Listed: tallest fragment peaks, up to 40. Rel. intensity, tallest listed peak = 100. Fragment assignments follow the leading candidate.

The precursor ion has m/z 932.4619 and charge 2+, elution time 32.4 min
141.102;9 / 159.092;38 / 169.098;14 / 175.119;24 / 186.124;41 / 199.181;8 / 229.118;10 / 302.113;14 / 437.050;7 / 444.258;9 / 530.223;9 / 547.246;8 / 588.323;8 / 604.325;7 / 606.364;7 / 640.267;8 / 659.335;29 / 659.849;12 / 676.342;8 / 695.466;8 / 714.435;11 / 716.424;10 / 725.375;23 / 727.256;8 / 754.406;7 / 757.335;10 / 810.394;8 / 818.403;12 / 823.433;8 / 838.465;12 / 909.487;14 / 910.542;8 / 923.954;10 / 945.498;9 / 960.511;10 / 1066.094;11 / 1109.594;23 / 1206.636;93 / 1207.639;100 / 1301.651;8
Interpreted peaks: y1 (175.119), y4 (588.323), y5 (725.375), y6 (838.465), y9 (1109.594), y10 (1206.636), y13++ (818.403), b2 (229.118), b4 (530.223), y11-NH3++ (659.335), b5-H2O (640.267), precursor-NH3++ (923.954), internal-PA-CO (141.102), internal-PA (169.098), internal-N[+0.9840]W (302.113), W immonium (159.092), y10 iso1 (1207.639)
Top hit: IN[+0.9840]WDQPAEAIHNWIR (prob. 0.99)
Elemental formula: C85H122N24O24
Monoisotopic mass: 1862.9064 Da
From protein: Cytosolic 10-formyltetrahydrofolate dehydrogenase (ALDH1L1, O75891)
Taxon: Homo sapiens
Residues the ladder does not order: I1-N2, W3-D4, A7-A9, N12-I14

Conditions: Taxon: Homo sapiens. Sample conditions: strain: HEK293T; material: virus-like particles; genotype: GAG-A20 (TNFAIP3) bait. Protease for the digest: trypsin. Fragmentation = HCD.